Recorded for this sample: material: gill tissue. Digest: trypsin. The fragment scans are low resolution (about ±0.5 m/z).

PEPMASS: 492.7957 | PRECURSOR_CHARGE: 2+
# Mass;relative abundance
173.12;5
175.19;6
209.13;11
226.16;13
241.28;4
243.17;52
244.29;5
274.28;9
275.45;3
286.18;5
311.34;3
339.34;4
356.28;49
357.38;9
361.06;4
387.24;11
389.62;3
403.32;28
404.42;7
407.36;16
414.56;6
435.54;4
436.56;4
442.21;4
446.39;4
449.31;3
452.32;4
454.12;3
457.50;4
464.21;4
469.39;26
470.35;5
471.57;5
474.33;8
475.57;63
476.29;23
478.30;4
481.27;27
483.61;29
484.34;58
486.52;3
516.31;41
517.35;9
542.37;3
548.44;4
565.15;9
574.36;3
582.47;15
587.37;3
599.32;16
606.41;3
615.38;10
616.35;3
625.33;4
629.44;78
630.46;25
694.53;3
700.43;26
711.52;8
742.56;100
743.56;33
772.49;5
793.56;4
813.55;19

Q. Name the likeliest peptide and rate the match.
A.
1. QGVAIIDIR, 95%

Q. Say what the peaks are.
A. 175.19 (y1+) | 403.32 (y3+) | 516.31 (y4+) | 629.44 (y5+) | 700.43 (y6+) | 356.28 (b4+) | 469.39 (b5+) | 582.47 (b6+) | 339.34 (b4-NH3+) | 452.32 (b5-NH3+) | 793.56 (b8-NH3+) | 357.38 (b4+ 13C) | 404.42 (y3+ 13C) | 470.35 (b5+ 13C) | 517.35 (y4+ 13C) | 630.46 (y5+ 13C)

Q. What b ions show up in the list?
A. b4, b5 and b6.

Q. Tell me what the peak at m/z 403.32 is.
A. The ion y3+ accounts for m/z 403.32: the last 3 residues (DIR), charge 1+.

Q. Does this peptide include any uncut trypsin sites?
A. The peptide contains none.